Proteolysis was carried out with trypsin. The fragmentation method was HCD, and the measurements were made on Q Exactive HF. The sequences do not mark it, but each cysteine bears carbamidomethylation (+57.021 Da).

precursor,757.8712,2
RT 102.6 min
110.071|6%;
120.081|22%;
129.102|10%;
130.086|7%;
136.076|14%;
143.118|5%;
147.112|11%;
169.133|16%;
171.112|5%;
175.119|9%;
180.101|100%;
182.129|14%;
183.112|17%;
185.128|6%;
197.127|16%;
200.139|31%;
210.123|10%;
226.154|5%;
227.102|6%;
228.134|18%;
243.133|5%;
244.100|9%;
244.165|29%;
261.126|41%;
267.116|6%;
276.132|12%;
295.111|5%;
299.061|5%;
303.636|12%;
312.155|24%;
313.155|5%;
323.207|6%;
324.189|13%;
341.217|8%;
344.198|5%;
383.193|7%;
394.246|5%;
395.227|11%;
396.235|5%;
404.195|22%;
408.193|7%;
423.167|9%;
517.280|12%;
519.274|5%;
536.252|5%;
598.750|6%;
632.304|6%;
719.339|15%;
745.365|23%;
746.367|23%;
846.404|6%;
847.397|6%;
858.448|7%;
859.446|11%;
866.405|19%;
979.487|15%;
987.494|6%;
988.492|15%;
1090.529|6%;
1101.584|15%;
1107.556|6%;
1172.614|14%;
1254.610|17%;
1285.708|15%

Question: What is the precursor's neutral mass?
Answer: Neutral mass: 1513.728 Da; formula: (m/z − 1.00728) × 2.

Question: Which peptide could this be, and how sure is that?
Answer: IM(ox)FQLFSDICPK
Reliability: 99%

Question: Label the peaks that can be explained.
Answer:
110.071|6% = n/a;
120.081|22% = imm. F;
129.102|10% = y1-H2O;
130.086|7% = y1-NH3;
136.076|14% = n/a;
143.118|5% = n/a;
147.112|11% = y1;
169.133|16% = n/a;
171.112|5% = n/a;
175.119|9% = n/a;
180.101|100% = n/a;
182.129|14% = n/a;
183.112|17% = n/a;
185.128|6% = n/a;
197.127|16% = b2-CH4SO;
200.139|31% = n/a;
210.123|10% = n/a;
226.154|5% = y2-H2O;
227.102|6% = n/a;
228.134|18% = n/a;
243.133|5% = n/a;
244.100|9% = n/a;
244.165|29% = y2;
261.126|41% = b2;
267.116|6% = n/a;
276.132|12% = n/a;
295.111|5% = n/a;
299.061|5% = n/a;
303.636|12% = n/a;
312.155|24% = n/a;
313.155|5% = n/a;
323.207|6% = n/a;
324.189|13% = n/a;
341.217|8% = n/a;
344.198|5% = b3-CH4SO;
383.193|7% = n/a;
394.246|5% = n/a;
395.227|11% = n/a;
396.235|5% = n/a;
404.195|22% = y3;
408.193|7% = b3;
423.167|9% = int. M(ox)FQ;
517.280|12% = y4;
519.274|5% = n/a;
536.252|5% = b4;
598.750|6% = n/a;
632.304|6% = y5;
719.339|15% = y6;
745.365|23% = n/a;
746.367|23% = n/a;
846.404|6% = n/a;
847.397|6% = n/a;
858.448|7% = n/a;
859.446|11% = n/a;
866.405|19% = y7;
979.487|15% = y8;
987.494|6% = n/a;
988.492|15% = n/a;
1090.529|6% = y9-NH3;
1101.584|15% = n/a;
1107.556|6% = y9;
1172.614|14% = n/a;
1254.610|17% = y10;
1285.708|15% = n/a
Probable second peptide in the scan: QVLALELPEALCR [z=2] - y1 175.119, b2 228.134, b3 341.217, y6 745.365, y7 858.448, y8 987.494